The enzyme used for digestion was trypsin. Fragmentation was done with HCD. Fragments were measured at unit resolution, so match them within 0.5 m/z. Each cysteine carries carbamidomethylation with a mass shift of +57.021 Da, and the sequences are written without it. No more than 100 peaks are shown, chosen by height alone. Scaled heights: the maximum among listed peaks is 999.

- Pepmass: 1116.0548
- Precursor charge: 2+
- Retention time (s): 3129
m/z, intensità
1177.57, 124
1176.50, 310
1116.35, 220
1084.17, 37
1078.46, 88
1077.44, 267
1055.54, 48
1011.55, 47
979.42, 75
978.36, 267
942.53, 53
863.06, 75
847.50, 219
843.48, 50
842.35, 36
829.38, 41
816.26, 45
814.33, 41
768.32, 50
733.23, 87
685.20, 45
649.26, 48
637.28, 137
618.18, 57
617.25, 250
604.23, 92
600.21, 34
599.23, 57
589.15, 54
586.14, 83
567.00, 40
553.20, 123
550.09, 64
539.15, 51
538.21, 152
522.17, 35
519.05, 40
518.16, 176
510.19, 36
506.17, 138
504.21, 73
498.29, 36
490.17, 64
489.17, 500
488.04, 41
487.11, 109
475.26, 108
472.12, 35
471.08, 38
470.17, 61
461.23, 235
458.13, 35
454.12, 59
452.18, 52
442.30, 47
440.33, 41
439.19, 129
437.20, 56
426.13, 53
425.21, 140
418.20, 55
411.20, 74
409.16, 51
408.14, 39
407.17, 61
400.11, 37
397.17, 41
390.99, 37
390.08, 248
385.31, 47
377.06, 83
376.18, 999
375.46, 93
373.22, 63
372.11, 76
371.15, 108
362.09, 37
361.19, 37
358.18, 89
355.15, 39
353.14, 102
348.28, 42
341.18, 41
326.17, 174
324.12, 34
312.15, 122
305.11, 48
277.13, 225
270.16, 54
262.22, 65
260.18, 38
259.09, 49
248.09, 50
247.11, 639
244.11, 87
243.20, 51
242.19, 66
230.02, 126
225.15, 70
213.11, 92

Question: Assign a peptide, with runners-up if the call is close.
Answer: VM(ox)ELQPDLIVVMNEENVDK (confident)

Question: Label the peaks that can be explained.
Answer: 244.11 is y2-18 | 247.11 is b2 | 262.22 is y2 | 358.18 is b3-18 | 361.19 is y3 | 376.18 is b3 | 377.06 is b3+i | 461.23 is a4 | 475.26 is y4 | 489.17 is b4 | 490.17 is b4+i | 586.14 is y5-18 | 599.23 is b5-18 | 604.23 is y5 | 617.25 is b5 | 618.18 is b5+i | 733.23 is y6 | 829.38 is b7 | 942.53 is b8 | 978.36 is y8 | 979.42 is y8+i | 1055.54 is b9 | 1077.44 is y9 | 1078.46 is y9+i | 1176.50 is y10 | 1177.57 is y10+i

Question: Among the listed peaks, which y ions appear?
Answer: y2, y3, y4, y5, y6, y8, y9 and y10.